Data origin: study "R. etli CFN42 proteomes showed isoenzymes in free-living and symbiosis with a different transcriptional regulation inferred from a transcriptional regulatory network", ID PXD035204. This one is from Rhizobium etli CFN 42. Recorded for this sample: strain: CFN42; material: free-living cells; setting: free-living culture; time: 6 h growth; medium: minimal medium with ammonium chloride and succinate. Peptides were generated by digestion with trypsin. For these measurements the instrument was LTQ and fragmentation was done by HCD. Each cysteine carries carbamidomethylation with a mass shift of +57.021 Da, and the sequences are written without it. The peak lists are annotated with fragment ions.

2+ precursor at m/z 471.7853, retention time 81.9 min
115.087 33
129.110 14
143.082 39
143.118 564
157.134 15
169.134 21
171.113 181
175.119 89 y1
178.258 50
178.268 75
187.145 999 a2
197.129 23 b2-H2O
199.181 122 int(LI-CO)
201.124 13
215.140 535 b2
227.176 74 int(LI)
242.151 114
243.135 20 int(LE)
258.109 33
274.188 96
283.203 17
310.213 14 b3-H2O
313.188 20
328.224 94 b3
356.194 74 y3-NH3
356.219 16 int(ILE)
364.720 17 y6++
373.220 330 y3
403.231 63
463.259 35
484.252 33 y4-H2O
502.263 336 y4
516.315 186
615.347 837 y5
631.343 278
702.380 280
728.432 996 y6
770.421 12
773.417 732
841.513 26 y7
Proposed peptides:
#1 TLILEPTR - confident
Molecular formula: C42H75N11O13
Calculated mass: 941.5546 Da
Precursor error: +1.6 ppm
Observed mass: 941.556 Da
Stretches of unproven order: P6-T7
Likely also present: GIAADIEVR, charge 2, m/z 472.26; its peaks: b2 171.113, b3 242.151, y2 274.188, b4 313.188, y3 403.231, y4 516.315, y5 631.343, y6 702.380, y7 773.417